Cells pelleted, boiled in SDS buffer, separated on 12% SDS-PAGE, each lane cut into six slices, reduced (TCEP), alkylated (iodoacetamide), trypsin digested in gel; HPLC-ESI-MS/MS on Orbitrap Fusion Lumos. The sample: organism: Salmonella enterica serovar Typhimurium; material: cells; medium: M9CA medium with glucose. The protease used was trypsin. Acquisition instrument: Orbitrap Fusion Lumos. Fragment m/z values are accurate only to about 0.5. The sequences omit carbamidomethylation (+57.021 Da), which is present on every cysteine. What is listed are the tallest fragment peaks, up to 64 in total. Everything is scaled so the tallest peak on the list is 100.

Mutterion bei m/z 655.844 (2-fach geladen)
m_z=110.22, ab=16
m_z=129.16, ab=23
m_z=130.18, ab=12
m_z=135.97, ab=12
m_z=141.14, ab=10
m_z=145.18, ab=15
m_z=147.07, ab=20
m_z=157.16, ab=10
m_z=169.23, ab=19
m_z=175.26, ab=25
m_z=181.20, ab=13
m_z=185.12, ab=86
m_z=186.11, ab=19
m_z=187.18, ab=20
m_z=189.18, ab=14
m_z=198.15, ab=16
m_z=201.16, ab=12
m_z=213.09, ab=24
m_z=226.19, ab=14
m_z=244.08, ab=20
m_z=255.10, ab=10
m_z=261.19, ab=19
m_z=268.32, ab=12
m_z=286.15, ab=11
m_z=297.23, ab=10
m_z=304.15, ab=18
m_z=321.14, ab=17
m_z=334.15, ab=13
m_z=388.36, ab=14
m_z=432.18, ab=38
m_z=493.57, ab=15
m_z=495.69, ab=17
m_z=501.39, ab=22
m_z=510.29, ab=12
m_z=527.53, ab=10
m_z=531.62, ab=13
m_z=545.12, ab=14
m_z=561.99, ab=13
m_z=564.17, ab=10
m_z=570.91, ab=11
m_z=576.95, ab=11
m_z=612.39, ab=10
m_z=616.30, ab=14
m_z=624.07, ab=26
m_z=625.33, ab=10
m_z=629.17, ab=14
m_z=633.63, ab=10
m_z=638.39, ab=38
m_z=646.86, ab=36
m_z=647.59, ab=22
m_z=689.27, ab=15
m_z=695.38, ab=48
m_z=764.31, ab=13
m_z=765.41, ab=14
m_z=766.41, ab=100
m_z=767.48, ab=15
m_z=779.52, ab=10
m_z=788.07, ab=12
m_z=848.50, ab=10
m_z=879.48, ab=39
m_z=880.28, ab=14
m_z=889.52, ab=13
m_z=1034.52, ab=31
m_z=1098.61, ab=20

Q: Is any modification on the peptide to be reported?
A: No, there is none to report.

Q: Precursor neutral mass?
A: 1309.673 Da, calculated as (m/z − 1.00728) × 2.

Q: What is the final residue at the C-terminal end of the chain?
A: R, arginine.

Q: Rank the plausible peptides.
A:
  STDQIAGHLNVR - firm

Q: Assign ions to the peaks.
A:
110.22 → imm(H)
157.16 → y(1)-H2O
175.26 → y(1)
189.18 → b(2)
286.15 → b(3)-H2O
304.15 → b(3)
388.36 → y(3)
432.18 → b(4)
501.39 → y(4)
561.99 → y(10)++
612.39 → y(11)++
616.30 → b(6)
638.39 → y(5)
646.86 → prec-H2O++
695.38 → y(6)
766.41 → y(7)
767.48 → y(7) isotope
879.48 → y(8)

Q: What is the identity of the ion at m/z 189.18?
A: Ion: b(2). m/z: 189.18. Corresponds to the first 2 residues (ST), charge 1+.

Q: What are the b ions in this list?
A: b2, b3, b4 and b6.

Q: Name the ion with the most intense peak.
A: m/z 766.41, ion y(7), the last 7 residues (AGHLNVR), charge 1+.

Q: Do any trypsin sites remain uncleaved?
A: Zero missed sites.